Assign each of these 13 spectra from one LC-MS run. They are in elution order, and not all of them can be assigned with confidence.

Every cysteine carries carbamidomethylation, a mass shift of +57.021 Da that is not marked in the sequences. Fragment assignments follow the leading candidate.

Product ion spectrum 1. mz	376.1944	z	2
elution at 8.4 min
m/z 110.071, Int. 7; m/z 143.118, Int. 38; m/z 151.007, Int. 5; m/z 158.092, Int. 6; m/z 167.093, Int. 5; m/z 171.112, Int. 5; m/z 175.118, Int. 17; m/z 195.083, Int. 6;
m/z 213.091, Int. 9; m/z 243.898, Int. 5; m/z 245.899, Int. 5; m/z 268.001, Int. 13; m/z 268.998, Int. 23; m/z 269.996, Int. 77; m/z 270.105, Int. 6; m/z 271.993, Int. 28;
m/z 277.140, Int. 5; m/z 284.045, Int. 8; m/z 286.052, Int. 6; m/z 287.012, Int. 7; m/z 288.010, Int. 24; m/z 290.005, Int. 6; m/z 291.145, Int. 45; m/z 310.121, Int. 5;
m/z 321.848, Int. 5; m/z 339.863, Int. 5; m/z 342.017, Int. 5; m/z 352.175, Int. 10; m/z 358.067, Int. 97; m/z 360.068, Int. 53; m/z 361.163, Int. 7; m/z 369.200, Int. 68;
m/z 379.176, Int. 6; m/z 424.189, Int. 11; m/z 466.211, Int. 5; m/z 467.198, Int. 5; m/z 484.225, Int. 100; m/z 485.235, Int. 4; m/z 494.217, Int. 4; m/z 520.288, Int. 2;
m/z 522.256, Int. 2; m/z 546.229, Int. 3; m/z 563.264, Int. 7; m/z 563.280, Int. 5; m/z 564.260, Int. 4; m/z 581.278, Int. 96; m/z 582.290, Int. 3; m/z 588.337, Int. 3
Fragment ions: y1 175.118, y3 369.200, y4 484.225, y5 581.278, y5++ 291.145, b2 171.112, y1-NH3 158.092, y3-NH3 352.175, y4-H2O 466.211, y4-NH3 467.198, y5-H2O 563.264, y5-NH3 564.260, a2 143.118, internal PDG 270.105, immonium H 110.071
Shortlist:
- GIPDGHR (70%)

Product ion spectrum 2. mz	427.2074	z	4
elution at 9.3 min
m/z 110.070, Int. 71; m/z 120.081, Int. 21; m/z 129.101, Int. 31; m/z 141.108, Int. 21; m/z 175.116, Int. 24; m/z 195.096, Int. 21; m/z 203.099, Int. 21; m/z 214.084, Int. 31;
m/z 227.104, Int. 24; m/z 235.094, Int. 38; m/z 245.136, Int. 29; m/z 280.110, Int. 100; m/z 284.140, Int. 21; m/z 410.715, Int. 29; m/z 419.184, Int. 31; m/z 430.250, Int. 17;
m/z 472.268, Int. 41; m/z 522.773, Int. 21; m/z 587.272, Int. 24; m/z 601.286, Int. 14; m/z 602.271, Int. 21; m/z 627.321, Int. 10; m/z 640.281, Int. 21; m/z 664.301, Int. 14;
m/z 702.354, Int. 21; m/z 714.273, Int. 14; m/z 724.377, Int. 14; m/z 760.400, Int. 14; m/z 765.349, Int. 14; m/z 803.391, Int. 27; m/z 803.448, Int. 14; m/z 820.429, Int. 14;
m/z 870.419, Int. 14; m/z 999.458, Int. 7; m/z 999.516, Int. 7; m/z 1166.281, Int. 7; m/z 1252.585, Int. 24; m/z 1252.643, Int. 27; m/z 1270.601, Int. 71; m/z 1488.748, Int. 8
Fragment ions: y1 175.116, y7 820.429, y7++ 410.715, y9++ 522.773, y10++ 587.272, y11 1270.601, y4-NH3 472.268, y6-NH3 702.354, y7-NH3 803.391, y11-H2O 1252.585, immonium H 110.070, immonium F 120.081
Shortlist:
- KCFPESHTTEASRR (75%)

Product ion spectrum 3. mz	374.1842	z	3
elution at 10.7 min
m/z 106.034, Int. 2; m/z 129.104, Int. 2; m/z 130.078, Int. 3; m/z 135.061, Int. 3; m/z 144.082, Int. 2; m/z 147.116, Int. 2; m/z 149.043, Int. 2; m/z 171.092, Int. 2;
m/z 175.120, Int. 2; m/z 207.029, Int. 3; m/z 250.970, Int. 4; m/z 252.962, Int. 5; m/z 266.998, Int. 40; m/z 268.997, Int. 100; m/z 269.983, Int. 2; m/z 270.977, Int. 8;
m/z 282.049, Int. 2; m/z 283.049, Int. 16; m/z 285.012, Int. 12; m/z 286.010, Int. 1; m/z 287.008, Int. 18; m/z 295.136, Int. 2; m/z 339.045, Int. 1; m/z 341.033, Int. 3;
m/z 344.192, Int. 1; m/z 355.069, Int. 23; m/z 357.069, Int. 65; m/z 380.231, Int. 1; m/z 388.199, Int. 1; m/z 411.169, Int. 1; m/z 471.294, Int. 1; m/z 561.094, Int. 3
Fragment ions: -
Shortlist: none found

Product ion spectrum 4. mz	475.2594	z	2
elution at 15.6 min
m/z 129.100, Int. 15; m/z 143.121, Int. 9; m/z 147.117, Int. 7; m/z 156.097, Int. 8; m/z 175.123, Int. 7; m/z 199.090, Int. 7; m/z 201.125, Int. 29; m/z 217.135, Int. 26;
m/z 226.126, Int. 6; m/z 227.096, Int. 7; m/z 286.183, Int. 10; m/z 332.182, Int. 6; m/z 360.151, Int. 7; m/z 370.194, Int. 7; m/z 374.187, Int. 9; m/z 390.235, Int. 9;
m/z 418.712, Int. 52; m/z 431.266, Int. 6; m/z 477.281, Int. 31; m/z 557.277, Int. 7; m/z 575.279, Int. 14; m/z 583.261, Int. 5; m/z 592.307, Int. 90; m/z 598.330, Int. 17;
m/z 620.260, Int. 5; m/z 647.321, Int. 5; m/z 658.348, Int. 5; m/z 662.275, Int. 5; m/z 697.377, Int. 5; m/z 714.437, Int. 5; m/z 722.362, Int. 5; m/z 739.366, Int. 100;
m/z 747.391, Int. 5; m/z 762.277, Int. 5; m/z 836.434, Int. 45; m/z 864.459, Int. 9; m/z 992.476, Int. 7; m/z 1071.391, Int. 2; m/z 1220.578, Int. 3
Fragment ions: y4 477.281, y5 592.307, y6 739.366, y6++ 370.194, y7 836.434, y7++ 418.712, y2-NH3 286.183, y5-NH3 575.279
Shortlist:
- IPFDSSKR (85%)
Modified residues: none
Protein match: Beta-mannosidase (MANBA, G1SZJ7)

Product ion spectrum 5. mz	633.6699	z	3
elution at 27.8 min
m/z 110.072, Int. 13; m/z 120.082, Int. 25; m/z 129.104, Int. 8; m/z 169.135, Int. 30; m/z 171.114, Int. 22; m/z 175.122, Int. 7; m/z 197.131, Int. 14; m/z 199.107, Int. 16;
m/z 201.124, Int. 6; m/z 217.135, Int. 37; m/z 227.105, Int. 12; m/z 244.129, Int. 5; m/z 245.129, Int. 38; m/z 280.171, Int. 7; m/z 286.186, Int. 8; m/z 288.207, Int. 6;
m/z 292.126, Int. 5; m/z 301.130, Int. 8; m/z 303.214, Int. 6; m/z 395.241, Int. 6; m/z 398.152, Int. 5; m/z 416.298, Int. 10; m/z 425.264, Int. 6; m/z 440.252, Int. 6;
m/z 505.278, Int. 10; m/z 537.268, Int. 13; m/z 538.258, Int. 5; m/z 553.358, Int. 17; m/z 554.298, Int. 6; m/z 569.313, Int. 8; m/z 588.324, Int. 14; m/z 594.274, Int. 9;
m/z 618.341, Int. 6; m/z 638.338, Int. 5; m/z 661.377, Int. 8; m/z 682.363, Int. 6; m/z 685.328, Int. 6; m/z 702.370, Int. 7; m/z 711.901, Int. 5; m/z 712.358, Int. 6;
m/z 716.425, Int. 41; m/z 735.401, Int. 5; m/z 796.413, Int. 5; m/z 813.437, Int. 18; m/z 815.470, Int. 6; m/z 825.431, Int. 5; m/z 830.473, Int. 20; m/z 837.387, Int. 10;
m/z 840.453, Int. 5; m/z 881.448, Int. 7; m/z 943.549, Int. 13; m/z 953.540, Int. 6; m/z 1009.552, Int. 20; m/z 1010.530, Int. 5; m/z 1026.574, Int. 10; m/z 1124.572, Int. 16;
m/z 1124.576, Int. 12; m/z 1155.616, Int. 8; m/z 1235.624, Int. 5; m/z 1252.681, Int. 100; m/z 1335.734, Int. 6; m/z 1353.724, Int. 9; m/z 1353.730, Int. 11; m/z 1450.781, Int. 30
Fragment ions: -
Shortlist: no peptide assigned

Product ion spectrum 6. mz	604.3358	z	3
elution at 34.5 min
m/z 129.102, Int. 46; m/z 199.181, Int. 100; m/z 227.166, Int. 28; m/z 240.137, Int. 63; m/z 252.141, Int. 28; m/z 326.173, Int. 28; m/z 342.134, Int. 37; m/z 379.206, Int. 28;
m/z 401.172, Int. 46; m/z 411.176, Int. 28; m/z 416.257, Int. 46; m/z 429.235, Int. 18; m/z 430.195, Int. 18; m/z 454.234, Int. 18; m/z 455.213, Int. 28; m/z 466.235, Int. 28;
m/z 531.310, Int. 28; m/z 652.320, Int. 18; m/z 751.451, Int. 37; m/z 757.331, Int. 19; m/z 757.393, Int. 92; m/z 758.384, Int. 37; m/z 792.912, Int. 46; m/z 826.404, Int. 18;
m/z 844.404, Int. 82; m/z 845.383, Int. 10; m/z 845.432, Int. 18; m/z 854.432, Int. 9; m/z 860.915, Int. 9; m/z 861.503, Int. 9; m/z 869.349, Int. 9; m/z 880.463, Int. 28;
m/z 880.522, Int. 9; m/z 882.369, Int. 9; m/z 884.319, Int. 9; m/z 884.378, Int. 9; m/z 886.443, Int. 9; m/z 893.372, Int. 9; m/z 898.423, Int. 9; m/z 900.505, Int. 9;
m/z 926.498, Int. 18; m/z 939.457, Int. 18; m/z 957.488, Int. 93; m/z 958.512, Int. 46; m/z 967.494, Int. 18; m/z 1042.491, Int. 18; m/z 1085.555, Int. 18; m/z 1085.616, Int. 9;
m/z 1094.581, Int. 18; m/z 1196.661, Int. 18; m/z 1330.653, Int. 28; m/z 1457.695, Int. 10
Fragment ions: y3 416.257, y6 757.393, y7 844.404, y8 957.488, y9 1085.616, y14++ 792.912, y7-H2O 826.404, a2 199.181, internal PEDI 455.213
Shortlist:
- LLVGVDEKLSPEDIQR (80%)

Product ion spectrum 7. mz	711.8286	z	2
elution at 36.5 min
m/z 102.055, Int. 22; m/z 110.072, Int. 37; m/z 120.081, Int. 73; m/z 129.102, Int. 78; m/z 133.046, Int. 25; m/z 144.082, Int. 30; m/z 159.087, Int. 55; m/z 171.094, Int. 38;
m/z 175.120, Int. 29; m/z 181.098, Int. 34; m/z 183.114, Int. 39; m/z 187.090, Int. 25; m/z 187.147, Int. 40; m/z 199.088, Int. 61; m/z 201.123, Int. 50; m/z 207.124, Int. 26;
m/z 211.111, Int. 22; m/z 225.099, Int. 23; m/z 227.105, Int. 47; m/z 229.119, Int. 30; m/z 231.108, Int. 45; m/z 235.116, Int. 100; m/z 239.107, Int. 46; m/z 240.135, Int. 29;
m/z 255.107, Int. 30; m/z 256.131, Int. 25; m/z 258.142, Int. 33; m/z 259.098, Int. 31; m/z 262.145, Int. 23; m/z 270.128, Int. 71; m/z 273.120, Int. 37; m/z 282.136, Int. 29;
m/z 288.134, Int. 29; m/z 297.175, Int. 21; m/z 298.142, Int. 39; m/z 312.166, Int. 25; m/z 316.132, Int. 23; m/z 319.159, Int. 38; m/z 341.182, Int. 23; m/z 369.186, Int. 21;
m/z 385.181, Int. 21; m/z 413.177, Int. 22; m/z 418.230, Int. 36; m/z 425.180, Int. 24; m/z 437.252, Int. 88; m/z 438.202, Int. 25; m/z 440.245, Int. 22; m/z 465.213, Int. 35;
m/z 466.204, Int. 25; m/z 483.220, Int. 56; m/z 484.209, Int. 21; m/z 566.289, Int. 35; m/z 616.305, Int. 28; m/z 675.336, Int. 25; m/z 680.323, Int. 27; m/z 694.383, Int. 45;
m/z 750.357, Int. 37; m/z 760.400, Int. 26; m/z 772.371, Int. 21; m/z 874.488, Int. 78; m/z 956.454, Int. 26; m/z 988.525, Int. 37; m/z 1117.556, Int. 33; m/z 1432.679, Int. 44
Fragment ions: -
Shortlist: none found

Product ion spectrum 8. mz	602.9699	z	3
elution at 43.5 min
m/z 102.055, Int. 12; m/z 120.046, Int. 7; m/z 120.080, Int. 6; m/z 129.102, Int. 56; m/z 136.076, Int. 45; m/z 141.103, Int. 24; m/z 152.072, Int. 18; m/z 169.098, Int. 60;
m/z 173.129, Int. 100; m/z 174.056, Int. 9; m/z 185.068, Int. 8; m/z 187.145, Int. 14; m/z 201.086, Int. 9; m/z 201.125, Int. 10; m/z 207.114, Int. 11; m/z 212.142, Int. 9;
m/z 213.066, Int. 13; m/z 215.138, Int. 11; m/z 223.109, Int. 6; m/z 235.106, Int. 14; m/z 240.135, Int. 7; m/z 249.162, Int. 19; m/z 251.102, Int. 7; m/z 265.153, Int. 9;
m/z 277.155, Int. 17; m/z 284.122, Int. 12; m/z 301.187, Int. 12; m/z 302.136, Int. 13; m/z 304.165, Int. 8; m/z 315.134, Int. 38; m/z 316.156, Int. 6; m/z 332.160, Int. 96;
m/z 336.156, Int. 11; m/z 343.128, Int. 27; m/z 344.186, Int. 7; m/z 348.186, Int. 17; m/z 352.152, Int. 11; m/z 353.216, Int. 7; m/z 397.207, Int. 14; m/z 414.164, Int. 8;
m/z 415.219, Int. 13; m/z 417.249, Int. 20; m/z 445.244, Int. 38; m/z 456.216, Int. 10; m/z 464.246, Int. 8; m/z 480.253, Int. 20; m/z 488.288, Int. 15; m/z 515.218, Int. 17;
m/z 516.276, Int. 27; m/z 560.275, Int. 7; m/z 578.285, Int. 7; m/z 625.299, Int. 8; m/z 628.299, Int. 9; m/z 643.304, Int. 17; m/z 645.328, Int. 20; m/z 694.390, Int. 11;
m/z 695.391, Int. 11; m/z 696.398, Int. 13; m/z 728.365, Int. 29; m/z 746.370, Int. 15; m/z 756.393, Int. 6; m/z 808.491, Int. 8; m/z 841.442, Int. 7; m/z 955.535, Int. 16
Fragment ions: -
Shortlist: unidentified

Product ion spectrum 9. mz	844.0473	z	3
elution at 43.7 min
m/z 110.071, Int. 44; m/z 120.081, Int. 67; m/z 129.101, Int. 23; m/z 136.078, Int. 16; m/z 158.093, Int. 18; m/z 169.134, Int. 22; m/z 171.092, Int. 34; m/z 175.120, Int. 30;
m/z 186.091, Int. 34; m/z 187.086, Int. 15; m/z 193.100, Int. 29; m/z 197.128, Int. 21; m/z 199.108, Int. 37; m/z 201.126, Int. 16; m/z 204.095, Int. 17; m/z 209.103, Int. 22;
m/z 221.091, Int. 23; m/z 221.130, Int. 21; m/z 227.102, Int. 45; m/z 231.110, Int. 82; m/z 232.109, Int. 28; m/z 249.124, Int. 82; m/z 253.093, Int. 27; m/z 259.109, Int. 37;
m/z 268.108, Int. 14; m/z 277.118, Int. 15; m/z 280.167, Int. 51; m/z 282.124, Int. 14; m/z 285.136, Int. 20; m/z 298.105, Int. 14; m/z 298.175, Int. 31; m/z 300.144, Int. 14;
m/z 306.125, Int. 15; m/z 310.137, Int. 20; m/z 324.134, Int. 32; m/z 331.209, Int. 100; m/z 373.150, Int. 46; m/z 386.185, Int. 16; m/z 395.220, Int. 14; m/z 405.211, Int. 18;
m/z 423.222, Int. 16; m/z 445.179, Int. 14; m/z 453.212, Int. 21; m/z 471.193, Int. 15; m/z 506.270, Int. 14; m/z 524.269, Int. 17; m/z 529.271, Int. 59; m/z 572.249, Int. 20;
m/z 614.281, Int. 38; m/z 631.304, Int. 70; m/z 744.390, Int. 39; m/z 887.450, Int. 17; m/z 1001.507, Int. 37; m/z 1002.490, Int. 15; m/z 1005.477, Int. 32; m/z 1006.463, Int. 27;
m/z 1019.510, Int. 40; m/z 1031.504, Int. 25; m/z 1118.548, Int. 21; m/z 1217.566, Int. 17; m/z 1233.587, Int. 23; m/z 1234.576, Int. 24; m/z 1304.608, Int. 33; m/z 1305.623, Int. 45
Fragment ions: -
Shortlist: none found
Seems to contain ions of: EFNAETFTFHADICTLPETER/3 at m/z 843.38, with y1 175.120, b2 277.118, y3 405.211, y5 631.304, y6 744.390, y9 1118.548, y11 1304.608

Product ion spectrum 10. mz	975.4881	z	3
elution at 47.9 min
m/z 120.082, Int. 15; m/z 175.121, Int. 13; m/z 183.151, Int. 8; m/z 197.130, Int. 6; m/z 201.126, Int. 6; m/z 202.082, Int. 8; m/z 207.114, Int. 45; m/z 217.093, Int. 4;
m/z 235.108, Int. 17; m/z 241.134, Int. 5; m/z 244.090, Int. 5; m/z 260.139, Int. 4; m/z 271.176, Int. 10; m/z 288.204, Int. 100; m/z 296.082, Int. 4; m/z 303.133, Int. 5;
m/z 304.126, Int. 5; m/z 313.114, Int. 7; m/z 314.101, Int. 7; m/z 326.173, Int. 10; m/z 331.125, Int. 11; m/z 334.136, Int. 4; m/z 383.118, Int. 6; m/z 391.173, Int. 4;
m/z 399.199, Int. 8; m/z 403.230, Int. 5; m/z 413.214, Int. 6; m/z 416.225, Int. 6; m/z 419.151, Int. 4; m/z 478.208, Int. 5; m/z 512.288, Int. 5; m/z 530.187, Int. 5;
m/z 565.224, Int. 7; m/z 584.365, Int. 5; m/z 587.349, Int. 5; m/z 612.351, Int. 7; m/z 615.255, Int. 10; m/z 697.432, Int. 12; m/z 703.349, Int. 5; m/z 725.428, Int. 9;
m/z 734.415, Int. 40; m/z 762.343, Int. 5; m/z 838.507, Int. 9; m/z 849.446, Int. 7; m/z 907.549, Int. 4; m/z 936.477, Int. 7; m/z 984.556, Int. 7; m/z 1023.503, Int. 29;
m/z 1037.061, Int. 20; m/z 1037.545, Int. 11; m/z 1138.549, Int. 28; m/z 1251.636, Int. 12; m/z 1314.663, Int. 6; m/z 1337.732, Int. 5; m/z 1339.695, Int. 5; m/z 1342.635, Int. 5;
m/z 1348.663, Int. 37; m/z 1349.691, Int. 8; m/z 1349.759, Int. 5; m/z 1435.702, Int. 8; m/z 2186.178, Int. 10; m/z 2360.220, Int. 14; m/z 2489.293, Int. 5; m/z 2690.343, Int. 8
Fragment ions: -
Shortlist: no peptide assigned

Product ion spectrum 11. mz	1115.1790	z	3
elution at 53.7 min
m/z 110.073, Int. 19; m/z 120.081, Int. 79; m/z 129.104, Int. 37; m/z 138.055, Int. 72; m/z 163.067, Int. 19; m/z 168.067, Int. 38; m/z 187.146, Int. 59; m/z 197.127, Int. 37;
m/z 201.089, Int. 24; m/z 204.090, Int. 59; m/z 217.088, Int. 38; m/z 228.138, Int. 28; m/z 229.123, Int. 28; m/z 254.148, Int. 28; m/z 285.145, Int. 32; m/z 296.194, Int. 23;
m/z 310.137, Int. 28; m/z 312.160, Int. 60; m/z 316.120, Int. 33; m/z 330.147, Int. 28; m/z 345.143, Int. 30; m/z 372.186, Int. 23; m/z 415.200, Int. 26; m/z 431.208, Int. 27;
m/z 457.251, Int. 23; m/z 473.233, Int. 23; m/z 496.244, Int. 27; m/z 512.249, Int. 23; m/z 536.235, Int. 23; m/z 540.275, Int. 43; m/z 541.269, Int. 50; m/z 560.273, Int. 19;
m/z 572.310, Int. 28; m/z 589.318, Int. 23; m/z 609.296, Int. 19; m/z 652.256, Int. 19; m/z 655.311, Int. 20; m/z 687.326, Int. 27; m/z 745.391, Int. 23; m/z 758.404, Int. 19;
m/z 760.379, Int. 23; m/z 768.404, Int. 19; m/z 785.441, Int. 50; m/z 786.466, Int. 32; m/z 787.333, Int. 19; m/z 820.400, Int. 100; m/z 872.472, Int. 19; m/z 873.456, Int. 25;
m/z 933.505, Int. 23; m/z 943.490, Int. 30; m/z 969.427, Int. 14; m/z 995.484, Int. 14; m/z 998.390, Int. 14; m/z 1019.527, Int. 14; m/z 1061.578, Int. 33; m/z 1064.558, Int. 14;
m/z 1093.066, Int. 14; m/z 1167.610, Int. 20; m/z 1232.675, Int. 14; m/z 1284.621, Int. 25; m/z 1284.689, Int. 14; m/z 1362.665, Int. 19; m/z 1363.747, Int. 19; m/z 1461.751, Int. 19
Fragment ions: -
Shortlist: none found

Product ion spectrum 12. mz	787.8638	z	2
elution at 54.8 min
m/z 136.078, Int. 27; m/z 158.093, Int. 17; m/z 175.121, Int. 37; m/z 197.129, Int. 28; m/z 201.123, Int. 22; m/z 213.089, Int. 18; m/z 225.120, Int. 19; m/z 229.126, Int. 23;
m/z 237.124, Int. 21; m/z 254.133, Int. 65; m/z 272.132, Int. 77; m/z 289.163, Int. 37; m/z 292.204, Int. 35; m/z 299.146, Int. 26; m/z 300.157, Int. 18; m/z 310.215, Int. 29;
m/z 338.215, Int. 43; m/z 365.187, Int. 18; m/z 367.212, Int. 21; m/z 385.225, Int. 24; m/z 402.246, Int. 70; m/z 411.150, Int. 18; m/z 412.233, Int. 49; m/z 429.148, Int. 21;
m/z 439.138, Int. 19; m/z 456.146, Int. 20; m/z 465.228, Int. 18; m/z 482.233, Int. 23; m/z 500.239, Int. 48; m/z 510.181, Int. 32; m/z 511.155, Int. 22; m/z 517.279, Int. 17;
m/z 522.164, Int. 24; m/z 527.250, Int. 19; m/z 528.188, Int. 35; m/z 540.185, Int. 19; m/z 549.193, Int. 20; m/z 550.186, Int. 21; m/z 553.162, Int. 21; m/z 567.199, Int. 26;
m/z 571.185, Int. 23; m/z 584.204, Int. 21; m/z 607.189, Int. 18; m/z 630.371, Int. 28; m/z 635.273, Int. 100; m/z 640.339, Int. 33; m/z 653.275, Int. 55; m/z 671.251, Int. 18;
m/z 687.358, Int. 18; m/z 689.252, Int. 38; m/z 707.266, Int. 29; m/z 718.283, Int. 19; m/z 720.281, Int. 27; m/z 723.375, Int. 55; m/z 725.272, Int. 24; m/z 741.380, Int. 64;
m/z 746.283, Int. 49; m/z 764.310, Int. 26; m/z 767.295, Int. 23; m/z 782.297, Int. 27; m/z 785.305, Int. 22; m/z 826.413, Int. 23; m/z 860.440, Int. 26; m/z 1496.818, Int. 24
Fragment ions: -
Shortlist: no reliable match

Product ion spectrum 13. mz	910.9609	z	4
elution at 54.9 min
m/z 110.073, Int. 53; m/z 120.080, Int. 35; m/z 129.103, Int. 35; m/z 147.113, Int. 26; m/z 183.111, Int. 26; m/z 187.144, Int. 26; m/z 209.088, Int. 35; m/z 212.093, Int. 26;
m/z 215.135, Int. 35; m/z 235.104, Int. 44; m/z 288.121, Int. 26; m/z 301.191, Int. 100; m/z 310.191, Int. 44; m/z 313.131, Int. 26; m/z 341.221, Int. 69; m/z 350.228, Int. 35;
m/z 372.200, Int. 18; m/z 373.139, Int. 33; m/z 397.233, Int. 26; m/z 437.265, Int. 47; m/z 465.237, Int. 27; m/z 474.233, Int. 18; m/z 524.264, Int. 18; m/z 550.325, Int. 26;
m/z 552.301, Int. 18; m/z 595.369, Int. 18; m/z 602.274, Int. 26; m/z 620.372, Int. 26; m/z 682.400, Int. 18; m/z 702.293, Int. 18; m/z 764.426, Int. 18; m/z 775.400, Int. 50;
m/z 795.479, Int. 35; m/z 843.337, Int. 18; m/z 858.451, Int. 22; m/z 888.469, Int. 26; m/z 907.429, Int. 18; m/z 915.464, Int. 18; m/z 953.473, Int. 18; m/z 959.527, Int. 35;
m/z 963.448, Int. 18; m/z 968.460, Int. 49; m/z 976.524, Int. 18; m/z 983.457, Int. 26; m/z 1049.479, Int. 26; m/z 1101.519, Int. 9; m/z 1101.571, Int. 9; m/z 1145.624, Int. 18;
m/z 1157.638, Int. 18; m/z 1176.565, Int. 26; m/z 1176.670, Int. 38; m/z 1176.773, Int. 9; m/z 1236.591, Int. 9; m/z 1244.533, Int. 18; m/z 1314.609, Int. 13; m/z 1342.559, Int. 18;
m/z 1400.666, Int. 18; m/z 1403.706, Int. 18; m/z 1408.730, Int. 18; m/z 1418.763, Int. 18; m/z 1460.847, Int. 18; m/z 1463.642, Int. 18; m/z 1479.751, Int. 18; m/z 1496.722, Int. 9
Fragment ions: -
Shortlist: no peptide assigned

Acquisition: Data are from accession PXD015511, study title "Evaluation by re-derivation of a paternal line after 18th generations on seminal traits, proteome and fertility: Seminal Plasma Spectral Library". Material from Oryctolagus cuniculus was analysed. The study asks whether 18 generations of selection for daily weight gain in a paternal rabbit line changed semen traits, the seminal plasma and sperm proteome, and fertility, by comparing two groups re-derived from vitrified embryos. These runs form a spectral library: a pool of seminal plasma from both groups, split into gel slices and run in data-dependent mode to support later SWATH quantification. Conditions of this sample: strain: paternal line R; material: seminal plasma; extract: 1D SDS-PAGE gel slices, in-gel trypsin digest. Digestion: trypsin. Instrument = TripleTOF 5600.